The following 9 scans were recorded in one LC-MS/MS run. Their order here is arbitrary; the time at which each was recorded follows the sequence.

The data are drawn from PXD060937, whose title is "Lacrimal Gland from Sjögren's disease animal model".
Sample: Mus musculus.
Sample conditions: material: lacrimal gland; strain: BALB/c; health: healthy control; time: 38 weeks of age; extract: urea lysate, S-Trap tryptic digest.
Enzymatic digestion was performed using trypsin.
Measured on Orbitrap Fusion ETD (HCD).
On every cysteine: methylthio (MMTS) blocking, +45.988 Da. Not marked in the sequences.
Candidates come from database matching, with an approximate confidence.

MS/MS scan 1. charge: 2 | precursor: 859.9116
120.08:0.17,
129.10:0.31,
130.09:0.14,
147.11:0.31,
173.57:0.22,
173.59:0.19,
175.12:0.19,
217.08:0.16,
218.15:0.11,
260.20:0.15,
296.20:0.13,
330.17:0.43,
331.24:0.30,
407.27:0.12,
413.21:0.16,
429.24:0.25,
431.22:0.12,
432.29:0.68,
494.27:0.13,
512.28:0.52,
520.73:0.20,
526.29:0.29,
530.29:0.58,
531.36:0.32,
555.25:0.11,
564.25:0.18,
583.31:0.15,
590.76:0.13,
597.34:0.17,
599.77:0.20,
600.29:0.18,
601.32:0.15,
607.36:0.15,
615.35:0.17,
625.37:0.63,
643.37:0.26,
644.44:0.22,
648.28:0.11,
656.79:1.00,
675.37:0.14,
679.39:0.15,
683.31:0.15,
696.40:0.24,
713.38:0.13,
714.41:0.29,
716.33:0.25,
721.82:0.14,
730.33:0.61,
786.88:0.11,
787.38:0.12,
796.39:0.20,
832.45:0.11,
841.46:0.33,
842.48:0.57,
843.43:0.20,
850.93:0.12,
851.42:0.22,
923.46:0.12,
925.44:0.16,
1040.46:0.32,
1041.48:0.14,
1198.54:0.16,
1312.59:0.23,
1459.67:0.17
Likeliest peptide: REEMHLEDSANFIK
Probability: 0.99
Peak assignments:
120.08 → Imm-F
129.10 → y1-H2O
130.09 → y1-NH3
147.11 → y1
260.20 → y2
407.27 → y3
520.73 → b8++
555.25 → b9-H2O++
564.25 → b9++
590.76 → b10-H2O++
599.77 → b10++
648.28 → b11-NH3++
656.79 → b11++
679.39 → y6
683.31 → b5
721.82 → b12-NH3++
730.33 → b12++
786.88 → b13++
787.38 → b13++ isotope
796.39 → b6
850.93 → prec-H2O++
851.42 → prec-NH3++
923.46 → y8
925.44 → b7
1040.46 → b8
1198.54 → b10
1312.59 → b11
1459.67 → b12
Retention time: 43.5 min

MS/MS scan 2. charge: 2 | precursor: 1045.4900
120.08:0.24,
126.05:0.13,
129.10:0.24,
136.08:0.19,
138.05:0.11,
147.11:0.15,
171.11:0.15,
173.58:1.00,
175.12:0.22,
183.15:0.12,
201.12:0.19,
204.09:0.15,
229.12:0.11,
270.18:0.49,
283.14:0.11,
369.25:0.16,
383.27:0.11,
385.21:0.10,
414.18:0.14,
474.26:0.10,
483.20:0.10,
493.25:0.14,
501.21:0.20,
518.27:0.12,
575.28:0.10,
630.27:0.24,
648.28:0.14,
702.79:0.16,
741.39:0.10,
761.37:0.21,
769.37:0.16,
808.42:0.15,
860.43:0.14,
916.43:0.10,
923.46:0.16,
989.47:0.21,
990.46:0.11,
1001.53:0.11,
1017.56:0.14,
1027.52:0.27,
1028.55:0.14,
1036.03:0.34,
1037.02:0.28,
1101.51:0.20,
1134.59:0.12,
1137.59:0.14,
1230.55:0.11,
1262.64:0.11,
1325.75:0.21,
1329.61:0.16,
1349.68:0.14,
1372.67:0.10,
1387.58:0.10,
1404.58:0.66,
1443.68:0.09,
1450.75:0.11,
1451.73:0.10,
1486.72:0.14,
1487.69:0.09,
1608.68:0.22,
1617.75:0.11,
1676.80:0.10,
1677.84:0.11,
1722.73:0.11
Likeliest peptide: (+42.01)-AYHSFLVEPISCHAWNK
Probability: 0.90
Peak assignments:
120.08 → Imm-F
129.10 → y1-H2O
136.08 → Imm-Y
147.11 → y1
414.18 → b3
483.20 → b4-H2O
501.21 → b4
518.27 → y4
630.27 → b5-H2O
648.28 → b5
761.37 → b6
860.43 → b7
989.47 → b8
1101.51 → y9
1230.55 → y10
1329.61 → y11
1676.80 → y14
Retention time: 74.2 min

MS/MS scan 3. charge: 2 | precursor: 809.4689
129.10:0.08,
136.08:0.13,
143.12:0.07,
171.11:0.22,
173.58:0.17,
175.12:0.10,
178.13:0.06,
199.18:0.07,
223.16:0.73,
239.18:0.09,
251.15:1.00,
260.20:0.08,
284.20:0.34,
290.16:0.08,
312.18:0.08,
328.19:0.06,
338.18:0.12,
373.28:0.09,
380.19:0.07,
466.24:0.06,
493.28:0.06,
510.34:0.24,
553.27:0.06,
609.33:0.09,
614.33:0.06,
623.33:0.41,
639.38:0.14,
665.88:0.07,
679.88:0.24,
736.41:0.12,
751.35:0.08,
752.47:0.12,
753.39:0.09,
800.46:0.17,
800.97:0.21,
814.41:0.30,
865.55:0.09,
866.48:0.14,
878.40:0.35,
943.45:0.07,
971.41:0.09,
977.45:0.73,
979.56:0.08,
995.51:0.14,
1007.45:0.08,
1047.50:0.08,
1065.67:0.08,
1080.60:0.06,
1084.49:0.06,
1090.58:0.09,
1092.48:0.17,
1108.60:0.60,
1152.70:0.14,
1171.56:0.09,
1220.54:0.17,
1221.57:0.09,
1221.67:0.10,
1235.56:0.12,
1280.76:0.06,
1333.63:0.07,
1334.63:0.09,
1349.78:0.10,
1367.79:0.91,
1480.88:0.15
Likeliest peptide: HLSQSSLLLEHLLK
Probability: 0.99
Peak assignments:
129.10 → y1-H2O
223.16 → a2
251.15 → b2
260.20 → y2
338.18 → b3
373.28 → y3
380.19 → internal LEH
466.24 → b4
493.28 → internal LLEH
510.34 → y4
553.27 → b5
614.33 → b11-H2O++
623.33 → b11++
639.38 → y5
679.88 → b12++
736.41 → b13++
752.47 → y6
753.39 → b7
800.46 → prec-H2O++
800.97 → prec-H2O++ isotope
865.55 → y7
866.48 → b8
979.56 → b9
1065.67 → y9
1080.60 → a10
1090.58 → b10-H2O
1108.60 → b10
1152.70 → y10
1280.76 → y11
1349.78 → y12-H2O
1367.79 → y12
1480.88 → y13
Retention time: 55.9 min

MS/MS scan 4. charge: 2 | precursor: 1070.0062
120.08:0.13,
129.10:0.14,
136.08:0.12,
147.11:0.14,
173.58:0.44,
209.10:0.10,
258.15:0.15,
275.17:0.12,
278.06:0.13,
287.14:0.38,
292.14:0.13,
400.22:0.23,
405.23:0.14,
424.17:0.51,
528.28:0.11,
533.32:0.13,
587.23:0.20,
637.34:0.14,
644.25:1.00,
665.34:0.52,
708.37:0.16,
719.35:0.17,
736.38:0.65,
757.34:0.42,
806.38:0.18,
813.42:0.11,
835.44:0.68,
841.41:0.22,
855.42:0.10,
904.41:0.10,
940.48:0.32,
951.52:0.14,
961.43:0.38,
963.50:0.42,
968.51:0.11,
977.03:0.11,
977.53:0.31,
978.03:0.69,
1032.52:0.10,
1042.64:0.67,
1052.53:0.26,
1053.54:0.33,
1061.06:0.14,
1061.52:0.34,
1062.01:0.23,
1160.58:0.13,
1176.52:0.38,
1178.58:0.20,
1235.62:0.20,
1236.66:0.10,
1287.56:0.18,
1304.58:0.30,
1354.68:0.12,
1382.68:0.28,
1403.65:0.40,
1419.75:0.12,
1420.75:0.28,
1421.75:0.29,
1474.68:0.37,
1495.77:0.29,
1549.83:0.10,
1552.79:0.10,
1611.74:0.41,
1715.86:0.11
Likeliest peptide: SAQLQHAVQSQGFIGYCQK
Probability: 0.99
Peak assignments:
120.08 → Imm-F
129.10 → y1-H2O
136.08 → Imm-Y
147.11 → y1
209.10 → internal HA
258.15 → y2-NH3
275.17 → y2
278.06 → internal CQ
287.14 → b3
400.22 → b4
424.17 → y3
528.28 → b5
587.23 → y4
637.34 → a6
644.25 → y5
665.34 → b6
719.35 → b7-NH3
736.38 → b7
757.34 → y6
806.38 → y14++
835.44 → b8
904.41 → y7
961.43 → y8
963.50 → b9
1032.52 → b10-H2O
1160.58 → b11-H2O
1176.52 → y10
1235.62 → b12
1287.56 → y11-NH3
1304.58 → y11
1354.68 → a13
1382.68 → b13
1403.65 → y12
1474.68 → y13
1495.77 → b14
1552.79 → b15
1611.74 → y14
1715.86 → b16
Retention time: 55.2 min

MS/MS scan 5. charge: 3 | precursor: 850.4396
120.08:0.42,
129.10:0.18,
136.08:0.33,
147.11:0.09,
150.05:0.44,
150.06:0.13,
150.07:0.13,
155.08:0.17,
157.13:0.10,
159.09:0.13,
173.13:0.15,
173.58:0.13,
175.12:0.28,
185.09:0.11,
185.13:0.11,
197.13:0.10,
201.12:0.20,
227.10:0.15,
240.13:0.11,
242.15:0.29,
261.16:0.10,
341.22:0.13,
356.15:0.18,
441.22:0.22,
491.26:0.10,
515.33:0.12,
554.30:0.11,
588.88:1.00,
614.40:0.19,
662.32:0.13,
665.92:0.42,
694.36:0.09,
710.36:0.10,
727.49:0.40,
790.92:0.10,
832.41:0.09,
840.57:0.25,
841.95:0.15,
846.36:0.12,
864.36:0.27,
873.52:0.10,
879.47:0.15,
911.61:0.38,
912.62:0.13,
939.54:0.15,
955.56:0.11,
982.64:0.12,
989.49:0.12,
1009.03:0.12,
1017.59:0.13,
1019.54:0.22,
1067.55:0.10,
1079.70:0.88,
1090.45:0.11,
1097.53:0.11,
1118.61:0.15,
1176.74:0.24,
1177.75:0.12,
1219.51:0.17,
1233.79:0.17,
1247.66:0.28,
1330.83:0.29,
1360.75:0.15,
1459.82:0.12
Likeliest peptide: LAGTGLCSDPEEPGPPAAIIVNLLR
Probability: 0.99
Peak assignments:
155.08 → internal PG
157.13 → a2
175.12 → y1
185.13 → b2
227.10 → internal PE
240.13 → internal PAA
242.15 → b3
341.22 → internal NLL
356.15 → internal PEE
491.26 → internal PGPPAA
515.33 → y4
588.88 → y11++
614.40 → y5
665.92 → y13++
727.49 → y6
840.57 → y7
846.36 → b9-H2O
864.36 → b9
911.61 → y8
982.64 → y9
1079.70 → y10
1090.45 → b11
1176.74 → y11
1219.51 → b12
1233.79 → y12
1330.83 → y13
Retention time: 101.0 min

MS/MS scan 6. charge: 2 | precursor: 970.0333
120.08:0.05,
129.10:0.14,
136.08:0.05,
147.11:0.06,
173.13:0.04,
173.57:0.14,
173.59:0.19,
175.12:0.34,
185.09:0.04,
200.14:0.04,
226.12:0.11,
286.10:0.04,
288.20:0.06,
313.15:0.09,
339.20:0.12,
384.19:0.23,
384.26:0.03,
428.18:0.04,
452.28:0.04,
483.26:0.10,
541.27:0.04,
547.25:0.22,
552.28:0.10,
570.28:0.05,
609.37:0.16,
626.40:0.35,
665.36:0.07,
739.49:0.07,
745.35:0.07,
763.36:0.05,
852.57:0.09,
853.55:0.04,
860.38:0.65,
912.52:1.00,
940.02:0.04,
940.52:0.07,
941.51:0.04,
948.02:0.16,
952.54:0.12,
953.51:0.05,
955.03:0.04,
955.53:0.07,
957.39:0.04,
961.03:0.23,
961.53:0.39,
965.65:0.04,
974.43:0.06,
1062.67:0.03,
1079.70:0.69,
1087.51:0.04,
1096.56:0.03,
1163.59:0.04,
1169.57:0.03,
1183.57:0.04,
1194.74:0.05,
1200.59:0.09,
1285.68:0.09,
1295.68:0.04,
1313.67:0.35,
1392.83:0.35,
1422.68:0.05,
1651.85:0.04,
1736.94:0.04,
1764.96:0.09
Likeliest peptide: DSTSRPTDNILIPQLIR
Probability: 0.99
Peak assignments:
175.12 → y1
226.12 → internal PQ
286.10 → b3-H2O
288.20 → y2
339.20 → internal IPQ
384.26 → y3-NH3
541.27 → internal PTDNI
547.25 → b5
609.37 → y5-NH3
626.40 → y5
739.49 → y6
745.35 → b7
852.57 → y7
860.38 → b8
912.52 → y16++
957.39 → b9-NH3
961.03 → prec-H2O++
961.53 → prec-NH3++
965.65 → y8
974.43 → b9
1062.67 → y9-NH3
1079.70 → y9
1087.51 → b10
1183.57 → b11-NH3
1194.74 → y10
1200.59 → b11
1285.68 → a12
1313.67 → b12
1392.83 → y12
1651.85 → b15
1764.96 → b16
Retention time: 67.8 min

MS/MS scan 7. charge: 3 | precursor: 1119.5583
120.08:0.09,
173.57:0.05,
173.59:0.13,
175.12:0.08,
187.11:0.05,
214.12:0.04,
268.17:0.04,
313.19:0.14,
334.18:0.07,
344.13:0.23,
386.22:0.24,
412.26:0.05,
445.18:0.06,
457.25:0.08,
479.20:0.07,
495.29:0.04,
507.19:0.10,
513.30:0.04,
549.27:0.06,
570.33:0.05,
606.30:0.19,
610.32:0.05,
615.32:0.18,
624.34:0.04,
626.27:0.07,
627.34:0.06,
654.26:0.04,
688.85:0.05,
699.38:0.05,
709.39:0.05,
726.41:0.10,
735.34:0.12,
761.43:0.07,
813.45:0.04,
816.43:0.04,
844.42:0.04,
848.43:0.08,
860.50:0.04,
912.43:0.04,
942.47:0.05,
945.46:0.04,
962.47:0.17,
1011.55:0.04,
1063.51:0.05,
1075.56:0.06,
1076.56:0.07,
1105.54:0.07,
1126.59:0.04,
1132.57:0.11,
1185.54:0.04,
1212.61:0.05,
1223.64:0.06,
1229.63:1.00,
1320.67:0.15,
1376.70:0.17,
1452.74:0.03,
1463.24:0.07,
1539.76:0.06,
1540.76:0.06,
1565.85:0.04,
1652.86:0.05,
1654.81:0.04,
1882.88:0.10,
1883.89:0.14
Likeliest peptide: VVNVTGGVSFLNSVTPMDYFPGLNLEGYPNR
Probability: 0.99
Peak assignments:
120.08 → Imm-F
175.12 → y1
187.11 → internal VS
214.12 → internal VN
268.17 → internal PGL
313.19 → b3
334.18 → internal VSF
344.13 → internal PMD
386.22 → y3
412.26 → b4
445.18 → internal TPMD
495.29 → b5-H2O
507.19 → internal PMDY
513.30 → b5
549.27 → y4
570.33 → b6
606.30 → y5
610.32 → b7-NH3
615.32 → y11++
624.34 → internal PGLNLE
627.34 → b7
654.26 → internal PMDYF
688.85 → y12++
709.39 → b8-NH3
726.41 → b8
735.34 → y6
813.45 → b9
848.43 → y7
962.47 → y8
1075.56 → y9
1076.56 → y9 isotope
1132.57 → y10
1212.61 → y11-NH3
1229.63 → y11
1376.70 → y12
1539.76 → y13
1540.76 → y13 isotope
1654.81 → y14
1882.88 → y16
1883.89 → y16 isotope
Retention time: 104.6 min

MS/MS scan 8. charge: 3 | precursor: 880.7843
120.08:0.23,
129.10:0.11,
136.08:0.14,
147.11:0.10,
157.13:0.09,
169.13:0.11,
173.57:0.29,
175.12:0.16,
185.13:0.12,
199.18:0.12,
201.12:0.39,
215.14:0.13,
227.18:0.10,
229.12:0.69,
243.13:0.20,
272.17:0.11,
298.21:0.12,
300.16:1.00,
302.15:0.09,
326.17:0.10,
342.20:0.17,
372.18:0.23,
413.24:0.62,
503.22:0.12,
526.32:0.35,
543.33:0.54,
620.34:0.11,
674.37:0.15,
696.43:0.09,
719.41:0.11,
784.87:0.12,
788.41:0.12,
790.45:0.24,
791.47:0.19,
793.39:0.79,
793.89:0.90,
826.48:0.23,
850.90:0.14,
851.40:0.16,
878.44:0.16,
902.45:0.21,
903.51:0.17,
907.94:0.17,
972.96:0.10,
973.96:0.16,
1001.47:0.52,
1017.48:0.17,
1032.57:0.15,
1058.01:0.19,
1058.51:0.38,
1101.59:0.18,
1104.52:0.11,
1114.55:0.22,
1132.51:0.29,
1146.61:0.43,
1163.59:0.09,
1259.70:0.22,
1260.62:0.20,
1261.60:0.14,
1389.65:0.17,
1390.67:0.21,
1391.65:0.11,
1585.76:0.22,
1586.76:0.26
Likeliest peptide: DLAILLGMLDPVEKDDNNMPVTAR
Probability: 0.99
Peak assignments:
157.13 → internal LA-CO
175.12 → y1
185.13 → internal LA
199.18 → internal IL-CO
201.12 → a2
227.18 → internal IL
229.12 → b2
298.21 → internal LAI
300.16 → b3
302.15 → internal LGM
326.17 → internal LDP
413.24 → b4
526.32 → b5
543.33 → y5
674.37 → y6
696.43 → b7
784.87 → y14-NH3++
788.41 → y7
793.39 → y14++
793.89 → y14++ isotope
850.90 → y15++
851.40 → y15++ isotope
902.45 → y8
972.96 → y17++
1001.47 → y18++
1017.48 → y9
1058.01 → y19++
1058.51 → y19++ isotope
1114.55 → y20++
1132.51 → y10
1389.65 → y12
1585.76 → y14
1586.76 → y14 isotope
Retention time: 97.0 min

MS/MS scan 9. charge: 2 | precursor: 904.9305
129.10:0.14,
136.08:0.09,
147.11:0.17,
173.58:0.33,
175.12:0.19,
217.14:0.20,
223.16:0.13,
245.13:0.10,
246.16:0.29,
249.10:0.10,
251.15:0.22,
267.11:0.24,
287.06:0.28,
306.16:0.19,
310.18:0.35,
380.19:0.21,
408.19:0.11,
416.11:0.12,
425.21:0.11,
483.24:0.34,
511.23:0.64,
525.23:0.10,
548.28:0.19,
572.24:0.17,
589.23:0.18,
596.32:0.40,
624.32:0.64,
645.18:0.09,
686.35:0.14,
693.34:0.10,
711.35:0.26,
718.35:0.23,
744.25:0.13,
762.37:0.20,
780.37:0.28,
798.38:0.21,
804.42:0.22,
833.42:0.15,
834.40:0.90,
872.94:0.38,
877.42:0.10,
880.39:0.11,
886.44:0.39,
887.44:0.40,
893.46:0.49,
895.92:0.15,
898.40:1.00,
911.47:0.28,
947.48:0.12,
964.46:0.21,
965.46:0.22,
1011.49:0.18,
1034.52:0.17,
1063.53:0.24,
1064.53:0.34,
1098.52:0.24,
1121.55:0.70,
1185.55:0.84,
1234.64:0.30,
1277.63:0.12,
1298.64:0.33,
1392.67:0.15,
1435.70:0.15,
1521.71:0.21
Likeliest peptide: MLEHLSSLPTQM(+15.99)DYK
Probability: 0.99
Peak assignments:
129.10 → y1-H2O
136.08 → Imm-Y
147.11 → y1
217.14 → a2
223.16 → internal HL-CO
245.13 → b2
249.10 → internal EH-H2O
251.15 → internal HL
267.11 → internal EH
310.18 → y2
380.19 → internal LEH
425.21 → y3
483.24 → a4
511.23 → b4
572.24 → y4
589.23 → internal PTQM(+15.99)D
596.32 → a5
624.32 → b5
686.35 → y12-CH4SO++
693.34 → b6-H2O
711.35 → b6
718.35 → y12++
780.37 → b7-H2O
798.38 → b7
834.40 → y7-CH4SO
872.94 → prec-CH4SO++
880.39 → y7-H2O
893.46 → b8-H2O
895.92 → prec-H2O++
898.40 → y7
911.47 → b8
947.48 → y8-CH4SO
1011.49 → y8
1034.52 → y9-CH4SO
1098.52 → y9
1121.55 → y10-CH4SO
1185.55 → y10
1234.64 → y11-CH4SO
1298.64 → y11
1435.70 → y12
Retention time: 48.2 min